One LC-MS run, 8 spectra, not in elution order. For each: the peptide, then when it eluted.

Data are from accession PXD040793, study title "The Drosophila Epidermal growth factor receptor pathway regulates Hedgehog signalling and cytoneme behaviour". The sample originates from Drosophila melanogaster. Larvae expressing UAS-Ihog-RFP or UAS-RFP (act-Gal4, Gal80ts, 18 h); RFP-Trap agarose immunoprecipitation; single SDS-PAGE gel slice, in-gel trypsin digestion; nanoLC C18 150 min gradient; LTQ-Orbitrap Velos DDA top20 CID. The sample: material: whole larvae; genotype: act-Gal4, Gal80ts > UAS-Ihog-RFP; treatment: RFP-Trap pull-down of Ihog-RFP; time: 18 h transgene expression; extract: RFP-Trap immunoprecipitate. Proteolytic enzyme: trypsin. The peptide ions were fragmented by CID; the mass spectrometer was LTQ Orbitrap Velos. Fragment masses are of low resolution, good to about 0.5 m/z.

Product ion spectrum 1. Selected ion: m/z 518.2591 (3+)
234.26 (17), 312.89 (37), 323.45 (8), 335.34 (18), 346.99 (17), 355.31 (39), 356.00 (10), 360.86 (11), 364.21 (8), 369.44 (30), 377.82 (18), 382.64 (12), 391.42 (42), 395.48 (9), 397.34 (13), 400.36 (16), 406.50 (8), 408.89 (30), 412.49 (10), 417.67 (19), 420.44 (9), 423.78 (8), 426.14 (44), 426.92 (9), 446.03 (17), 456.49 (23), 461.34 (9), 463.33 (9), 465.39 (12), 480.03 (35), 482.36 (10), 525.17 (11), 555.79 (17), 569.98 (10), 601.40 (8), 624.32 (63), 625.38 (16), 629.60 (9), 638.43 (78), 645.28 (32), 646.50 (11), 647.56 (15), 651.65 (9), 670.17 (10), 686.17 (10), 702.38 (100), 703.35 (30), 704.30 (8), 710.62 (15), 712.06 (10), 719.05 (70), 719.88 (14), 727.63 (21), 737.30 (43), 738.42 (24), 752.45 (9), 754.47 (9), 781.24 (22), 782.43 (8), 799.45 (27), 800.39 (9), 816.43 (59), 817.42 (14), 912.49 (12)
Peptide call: VC[Carbamidomethyl]HININGFYTSK (prob. 99%)
Interpreted peaks: 702.38 -> y6, 624.32 -> b5, 816.43 -> y7, 426.14 -> b7++, 737.30 -> b6, 312.89 -> b5++, 645.28 -> y5, 408.89 -> y7++, 703.35 -> y6 iso1, 369.44 -> b6++, 738.42 -> b6 iso1, 727.63 -> y12++, 335.34 -> y3, 234.26 -> y2, 625.38 -> b5 iso1, 647.56 -> y11++, 817.42 -> y7 iso1, 912.49 -> y8-NH3, 465.39 -> y8++, 323.45 -> y5++
tR = 77.0 min

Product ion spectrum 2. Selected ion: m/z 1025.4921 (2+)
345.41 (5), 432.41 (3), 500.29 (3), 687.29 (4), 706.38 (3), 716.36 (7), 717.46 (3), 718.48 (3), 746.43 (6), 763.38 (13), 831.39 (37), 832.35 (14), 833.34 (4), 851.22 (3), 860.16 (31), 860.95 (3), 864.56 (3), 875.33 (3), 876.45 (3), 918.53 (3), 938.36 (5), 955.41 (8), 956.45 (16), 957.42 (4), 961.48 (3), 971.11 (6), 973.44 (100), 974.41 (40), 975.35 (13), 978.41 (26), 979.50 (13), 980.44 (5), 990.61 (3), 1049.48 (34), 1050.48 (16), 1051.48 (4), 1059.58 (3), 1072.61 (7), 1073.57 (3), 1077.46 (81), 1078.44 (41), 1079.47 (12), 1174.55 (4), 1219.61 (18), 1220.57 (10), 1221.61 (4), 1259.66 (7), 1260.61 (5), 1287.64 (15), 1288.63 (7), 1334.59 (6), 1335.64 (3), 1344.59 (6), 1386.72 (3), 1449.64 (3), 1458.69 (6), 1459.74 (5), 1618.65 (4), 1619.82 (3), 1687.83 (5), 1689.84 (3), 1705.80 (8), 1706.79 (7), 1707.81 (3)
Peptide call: MAELRDDFVPLGNC[Carbamidomethyl]SPTK (prob. 99%)
Interpreted peaks: 973.44 -> y9, 1077.46 -> b9, 1078.44 -> b9 iso1, 974.41 -> y9 iso1, 831.39 -> b7, 1049.48 -> a9, 860.16 -> y15++, 978.41 -> b8, 1219.61 -> y11, 956.45 -> y9-NH3, 1287.64 -> b11, 832.35 -> b7 iso1, 979.50 -> b8 iso1, 763.38 -> y7, 1220.57 -> y11 iso1, 955.41 -> y9-H2O, 1705.80 -> b15, 1288.63 -> b11 iso1, 1706.79 -> b15 iso1, 1259.66 -> a11, 716.36 -> b6, 1072.61 -> y10, 1344.59 -> b12, 1458.69 -> b13, 1334.59 -> y12, 1459.74 -> b13 iso1, 1687.83 -> b15-H2O, 1174.55 -> b10, 1618.65 -> b14, 957.42 -> y9-NH3 iso1, 717.46 -> b6 iso1, 706.38 -> y6, 961.48 -> b8-NH3, 876.45 -> y8, 1335.64 -> y12 iso1, 1073.57 -> y10 iso1, 1619.82 -> b14 iso1, 1449.64 -> y13, 1059.58 -> b9-H2O
tR = 91.1 min

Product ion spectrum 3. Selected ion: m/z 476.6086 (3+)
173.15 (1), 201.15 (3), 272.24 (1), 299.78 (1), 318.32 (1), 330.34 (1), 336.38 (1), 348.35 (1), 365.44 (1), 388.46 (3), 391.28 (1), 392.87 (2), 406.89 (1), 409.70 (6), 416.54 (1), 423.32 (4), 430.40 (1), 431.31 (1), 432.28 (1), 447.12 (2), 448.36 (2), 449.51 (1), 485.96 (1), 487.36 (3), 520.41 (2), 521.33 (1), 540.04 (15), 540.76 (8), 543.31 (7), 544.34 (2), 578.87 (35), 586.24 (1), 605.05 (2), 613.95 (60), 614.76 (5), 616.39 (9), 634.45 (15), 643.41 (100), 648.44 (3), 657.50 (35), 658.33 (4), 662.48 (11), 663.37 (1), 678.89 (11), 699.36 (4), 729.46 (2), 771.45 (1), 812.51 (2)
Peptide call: AAEADKLLEVLQK (prob. 99%)
Interpreted peaks: 643.41 -> y11++, 578.87 -> y10++, 634.45 -> y11-H2O++, 678.89 -> y12++, 616.39 -> y5, 543.31 -> y9++, 699.36 -> b7, 487.36 -> y4, 729.46 -> y6
tR = 93.7 min

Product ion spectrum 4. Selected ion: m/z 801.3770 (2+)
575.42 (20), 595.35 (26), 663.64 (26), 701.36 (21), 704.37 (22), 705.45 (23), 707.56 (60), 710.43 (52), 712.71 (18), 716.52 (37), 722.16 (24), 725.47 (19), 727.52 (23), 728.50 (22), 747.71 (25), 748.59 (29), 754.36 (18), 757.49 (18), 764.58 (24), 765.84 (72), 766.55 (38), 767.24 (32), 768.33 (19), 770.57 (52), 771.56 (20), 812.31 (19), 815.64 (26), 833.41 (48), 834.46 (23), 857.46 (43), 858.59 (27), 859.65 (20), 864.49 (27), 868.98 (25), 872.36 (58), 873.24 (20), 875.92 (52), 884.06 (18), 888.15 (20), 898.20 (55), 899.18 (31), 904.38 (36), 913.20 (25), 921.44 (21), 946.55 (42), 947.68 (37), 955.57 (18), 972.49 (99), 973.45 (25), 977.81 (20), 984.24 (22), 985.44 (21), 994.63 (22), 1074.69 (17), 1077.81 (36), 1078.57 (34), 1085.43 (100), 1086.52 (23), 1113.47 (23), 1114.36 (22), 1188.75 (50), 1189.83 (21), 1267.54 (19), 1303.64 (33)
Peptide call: AVQSMLDFDFIC[Carbamidomethyl]R (prob. 99%)
Interpreted peaks: 1085.43 -> y8, 972.49 -> y7, 765.84 -> y12++, 710.43 -> y5, 857.46 -> y6, 716.52 -> y11++, 1303.64 -> y10, 858.59 -> y6 iso1, 864.49 -> a8, 595.35 -> y4, 973.45 -> y7 iso1, 1086.52 -> y8 iso1
tR = 122.3 min

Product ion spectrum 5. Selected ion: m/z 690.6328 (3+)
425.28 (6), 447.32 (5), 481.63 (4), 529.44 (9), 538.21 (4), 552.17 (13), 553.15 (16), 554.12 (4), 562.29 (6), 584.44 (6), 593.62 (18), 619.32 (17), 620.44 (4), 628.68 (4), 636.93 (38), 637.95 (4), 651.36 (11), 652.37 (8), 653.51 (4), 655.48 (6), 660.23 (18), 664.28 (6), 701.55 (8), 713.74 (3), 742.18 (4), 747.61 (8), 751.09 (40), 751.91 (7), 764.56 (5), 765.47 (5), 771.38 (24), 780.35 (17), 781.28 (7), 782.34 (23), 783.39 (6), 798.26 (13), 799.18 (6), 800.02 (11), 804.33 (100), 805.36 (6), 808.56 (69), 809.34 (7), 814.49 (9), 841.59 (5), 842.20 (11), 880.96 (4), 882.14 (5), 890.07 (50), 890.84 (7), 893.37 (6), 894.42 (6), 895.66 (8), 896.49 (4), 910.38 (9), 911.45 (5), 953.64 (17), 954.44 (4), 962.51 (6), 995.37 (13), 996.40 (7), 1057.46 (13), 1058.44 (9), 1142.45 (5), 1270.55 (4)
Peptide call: QYYDVESQFQYGHYDK (prob. 99%)
Interpreted peaks: 808.56 -> y13++, 890.07 -> y14++, 751.09 -> y12++, 636.93 -> y10++, 782.34 -> y6, 593.62 -> y14+++ or y9++, 953.64 -> b15-H2O++, 619.32 -> y5, 780.35 -> b6-H2O, 553.15 -> b4-NH3, 798.26 -> b6, 995.37 -> b8-H2O, 1057.46 -> y8, 552.17 -> b4-H2O, 651.36 -> b5-H2O, 910.38 -> y7, 529.44 -> y8++, 814.49 -> b13-H2O++, 1058.44 -> y8 iso1, 799.18 -> b6 iso1, 425.28 -> y3, 893.37 -> y7-NH3, 783.39 -> y6 iso1, 562.29 -> y4, 1142.45 -> b9-H2O, 911.45 -> y7 iso1, 554.12 -> b4-NH3 iso1, 620.44 -> y5 iso1, 1270.55 -> b10-H2O
tR = 85.9 min

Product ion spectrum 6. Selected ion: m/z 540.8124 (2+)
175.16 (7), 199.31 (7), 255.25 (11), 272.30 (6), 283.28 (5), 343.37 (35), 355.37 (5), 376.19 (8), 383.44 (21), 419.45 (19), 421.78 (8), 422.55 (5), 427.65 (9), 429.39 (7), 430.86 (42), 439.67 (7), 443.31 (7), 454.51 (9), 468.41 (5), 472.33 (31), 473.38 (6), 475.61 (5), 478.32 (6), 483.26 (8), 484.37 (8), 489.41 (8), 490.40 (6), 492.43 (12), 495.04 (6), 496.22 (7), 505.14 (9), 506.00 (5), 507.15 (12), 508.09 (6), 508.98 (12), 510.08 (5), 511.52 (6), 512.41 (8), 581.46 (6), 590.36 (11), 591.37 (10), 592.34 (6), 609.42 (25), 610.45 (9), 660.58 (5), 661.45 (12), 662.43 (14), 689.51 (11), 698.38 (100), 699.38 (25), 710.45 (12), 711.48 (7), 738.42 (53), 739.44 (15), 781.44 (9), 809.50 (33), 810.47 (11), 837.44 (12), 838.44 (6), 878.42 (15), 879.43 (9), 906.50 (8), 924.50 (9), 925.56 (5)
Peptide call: LLRPEEAPR (prob. 99%)
Interpreted peaks: 698.38 -> y6, 738.42 -> b6, 343.37 -> y3, 809.50 -> b7, 472.33 -> y4, 609.42 -> b5, 699.38 -> y6 iso1, 383.44 -> b3, 739.44 -> b6 iso1, 837.44 -> y7-NH3, 710.45 -> a6, 810.47 -> b7 iso1, 255.25 -> y2-NH3, 610.45 -> b5 iso1, 484.37 -> y8++, 906.50 -> b8, 199.31 -> a2, 175.16 -> y1, 272.30 -> y2, 581.46 -> a5, 838.44 -> y7-NH3 iso1, 473.38 -> y4 iso1, 355.37 -> a3
tR = 23.7 min

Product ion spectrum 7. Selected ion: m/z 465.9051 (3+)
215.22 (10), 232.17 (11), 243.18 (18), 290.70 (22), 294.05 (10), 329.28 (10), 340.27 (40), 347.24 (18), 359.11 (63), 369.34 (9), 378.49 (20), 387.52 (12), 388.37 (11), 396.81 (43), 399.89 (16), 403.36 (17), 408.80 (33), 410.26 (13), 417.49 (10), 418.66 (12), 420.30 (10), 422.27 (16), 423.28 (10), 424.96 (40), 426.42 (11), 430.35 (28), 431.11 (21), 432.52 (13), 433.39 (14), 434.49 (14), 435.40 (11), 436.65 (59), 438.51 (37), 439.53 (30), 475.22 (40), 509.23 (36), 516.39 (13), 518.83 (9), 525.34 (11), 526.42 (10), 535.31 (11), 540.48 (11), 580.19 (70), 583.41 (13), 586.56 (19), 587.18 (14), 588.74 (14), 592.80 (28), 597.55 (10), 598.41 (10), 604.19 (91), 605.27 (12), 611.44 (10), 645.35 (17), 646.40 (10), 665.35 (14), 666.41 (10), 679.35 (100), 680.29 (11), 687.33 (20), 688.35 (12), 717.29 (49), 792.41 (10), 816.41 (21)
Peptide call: HTGNVAVLEQDGR (prob. 99%)
Interpreted peaks: 679.35 -> b7, 604.19 -> y5, 580.19 -> b6, 359.11 -> y6++, 717.29 -> y6, 396.81 -> b8++, 340.27 -> b7++, 475.22 -> y4, 509.23 -> b5, 408.80 -> y7++, 290.70 -> b6++, 816.41 -> y7, 347.24 -> y3, 410.26 -> b4, 605.27 -> y5 iso1, 232.17 -> y2, 525.34 -> b10++, 680.29 -> b7 iso1, 611.44 -> b12++, 792.41 -> b8
tR = 29.0 min

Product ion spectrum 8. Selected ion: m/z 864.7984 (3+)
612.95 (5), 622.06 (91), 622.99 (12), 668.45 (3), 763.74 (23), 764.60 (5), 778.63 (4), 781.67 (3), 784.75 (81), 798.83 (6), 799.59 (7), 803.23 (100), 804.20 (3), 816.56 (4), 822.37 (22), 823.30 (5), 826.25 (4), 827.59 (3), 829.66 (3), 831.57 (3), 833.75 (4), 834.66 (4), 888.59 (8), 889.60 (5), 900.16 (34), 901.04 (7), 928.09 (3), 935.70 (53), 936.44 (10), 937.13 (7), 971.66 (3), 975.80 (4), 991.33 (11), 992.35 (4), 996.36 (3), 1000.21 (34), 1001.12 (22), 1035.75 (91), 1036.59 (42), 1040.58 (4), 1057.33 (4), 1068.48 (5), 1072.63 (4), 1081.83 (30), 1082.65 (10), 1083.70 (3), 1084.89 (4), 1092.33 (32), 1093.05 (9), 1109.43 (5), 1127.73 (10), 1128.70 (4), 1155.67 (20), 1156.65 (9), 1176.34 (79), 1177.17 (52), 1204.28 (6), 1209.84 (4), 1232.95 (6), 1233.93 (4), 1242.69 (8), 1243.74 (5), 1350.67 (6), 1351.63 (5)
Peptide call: KLPAIAEADSAPADAPSRPLGIFER (prob. 99%)
Interpreted peaks: 803.23 -> b17++, 1035.75 -> y20++, 622.06 -> y11++, 784.75 -> y23+++, 1176.34 -> y23++, 935.70 -> y18++, 1000.21 -> y19++, 900.16 -> y17++, 1092.33 -> y21++, 763.74 -> y14++, 822.37 -> y24+++, 991.33 -> y19-H2O++ or y19-NH3++, 1127.73 -> y22++, 1242.69 -> y11, 1350.67 -> b14, 1351.63 -> b14 iso1, 1243.74 -> y11 iso1, 1209.84 -> b24++, 831.57 -> y7
tR = 96.5 min